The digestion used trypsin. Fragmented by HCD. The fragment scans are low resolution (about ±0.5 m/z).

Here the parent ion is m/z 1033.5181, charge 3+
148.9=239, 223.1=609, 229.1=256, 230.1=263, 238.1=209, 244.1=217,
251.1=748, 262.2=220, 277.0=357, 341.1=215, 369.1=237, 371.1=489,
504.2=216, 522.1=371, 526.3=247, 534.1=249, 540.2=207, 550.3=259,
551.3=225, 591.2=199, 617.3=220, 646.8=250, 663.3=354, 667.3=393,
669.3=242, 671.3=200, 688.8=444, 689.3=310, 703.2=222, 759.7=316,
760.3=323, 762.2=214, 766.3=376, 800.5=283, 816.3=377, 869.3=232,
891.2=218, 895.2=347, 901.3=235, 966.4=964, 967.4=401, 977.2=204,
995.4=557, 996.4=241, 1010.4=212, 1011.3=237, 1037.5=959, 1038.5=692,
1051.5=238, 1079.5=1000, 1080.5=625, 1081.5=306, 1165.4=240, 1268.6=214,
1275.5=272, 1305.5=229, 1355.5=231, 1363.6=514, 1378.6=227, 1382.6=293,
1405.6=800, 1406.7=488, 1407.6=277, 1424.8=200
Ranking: {"HLEGLSEEAIMELNLPTGIPM[Carbamidomethyl]VYELDK": "very low, 25%", "HLEGLSEEAIM[Carbamidomethyl]ELNLPTGIPMVYELDK": "very low, 10%", "none of these": "moderate, 65%"}
Neutral mass: 3097.532 Da
Annotation (best match): a2 (223.1); y2-H2O (244.1); b2 (251.1); y2 (262.2); y4 (504.2); y8²⁺ (526.3); b10²⁺ (540.2); b5 (550.3); y5 (667.3); y6 or b7 (766.3); b8 (895.2); b9 (966.4); b9+i (967.4); y17²⁺ (1010.4); y8 (1051.5); b10 (1079.5); b10+i (1080.5); y22²⁺ (1275.5); y11-NH3 (1305.5); y25²⁺ (1424.8)